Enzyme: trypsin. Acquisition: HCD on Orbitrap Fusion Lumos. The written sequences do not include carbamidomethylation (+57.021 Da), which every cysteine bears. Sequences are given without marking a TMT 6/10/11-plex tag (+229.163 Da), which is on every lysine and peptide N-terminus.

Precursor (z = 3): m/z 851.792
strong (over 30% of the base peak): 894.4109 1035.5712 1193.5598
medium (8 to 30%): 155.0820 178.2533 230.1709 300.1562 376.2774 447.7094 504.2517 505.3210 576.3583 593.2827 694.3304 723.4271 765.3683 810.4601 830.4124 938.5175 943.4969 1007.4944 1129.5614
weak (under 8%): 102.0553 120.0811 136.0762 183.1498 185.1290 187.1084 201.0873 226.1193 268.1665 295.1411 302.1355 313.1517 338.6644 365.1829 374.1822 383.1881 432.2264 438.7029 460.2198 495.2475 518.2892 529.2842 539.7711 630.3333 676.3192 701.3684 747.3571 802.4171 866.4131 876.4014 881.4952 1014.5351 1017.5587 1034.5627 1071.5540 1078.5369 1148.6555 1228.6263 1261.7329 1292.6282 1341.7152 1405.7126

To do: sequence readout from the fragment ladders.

The precursor at m/z 851.792 with charge 3+ has a neutral mass of 2552.354 Da.

Reading the y ions from the C-terminus, with water plus a proton (19.018) as the start:
y1 376.2774: +357.2596 = K(+229.16)
y2 505.3210: +129.0436 = E
y3 576.3583: +71.0373 = A
y4 723.4271: +147.0688 = F
y5 810.4601: +87.0330 = S
y6 881.4952: +71.0351 = A
y7 938.5175: +57.0223 = G
y8 1035.5712: +97.0537 = P
y9 1148.6555: +113.0843 = L/I
y10 1261.7329: +113.0774 = L/I
Subtract the last y ion from the whole peptide (MH+): 1291.63 = a stretch of undetermined residues

The b series goes from the N-terminus, and its starting value is a proton (1.007):
b 593.2827: +592.2754 = a stretch of undetermined residues
b 694.3304: +101.0477 = T
b 765.3683: +71.0379 = A
b 894.4109: +129.0426 = E
b 1007.4944: +113.0835 = L/I
b 1078.5369: +71.0425 = A
b 1193.5598: +115.0229 = D
b 1292.6282: +99.0684 = V
b 1405.7126: +113.0844 = L/I

These singly charged ions give only part of the sequence: [592.2754]TAELADVLLPGASFAEK. Mass does not tell L from I, so L stands for either.

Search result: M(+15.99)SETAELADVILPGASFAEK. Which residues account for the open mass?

- (+229.16)-M(+15.99)SE: calculated 592.273, observed 592.2754
Total: 2552.345 Da calculated, 2552.354 Da from the precursor.

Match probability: 99%
Fragment assignments:
894.4109 → b6
1035.5712 → y8
1193.5598 → b9
1129.5614 → b9-CH4SO
765.3683 → b5
376.2774 → y1
230.1709 → cleaved tag
576.3583 → y3
830.4124 → b6-CH4SO
694.3304 → b4
810.4601 → y5
505.3210 → y2
300.1562 → LAD internal
938.5175 → y7
155.0820 → PG internal
593.2827 → b3
1007.4944 → b7
723.4271 → y4
943.4969 → b7-CH4SO
226.1193 → PGA internal
1228.6263 → b10-CH4SO
881.4952 → y6
1148.6555 → y9
701.3684 → b5-CH4SO
313.1517 → PGAS internal
1292.6282 → b10
1078.5369 → b8
518.2892 → y8++
201.0873 → AE internal
529.2842 → b3-CH4SO
185.1290 → LA internal
676.3192 → b4-H2O
120.0811 → imm F
1017.5587 → y8-H2O
102.0553 → imm E
630.3333 → b4-CH4SO
1261.7329 → y10
1341.7152 → b11-CH4SO
302.1355 → ETA internal
1014.5351 → b8-CH4SO
866.4131 → a6
268.1665 → LPG internal
747.3571 → b5-H2O
876.4014 → b6-H2O
460.2198 → PGASF internal
1405.7126 → b11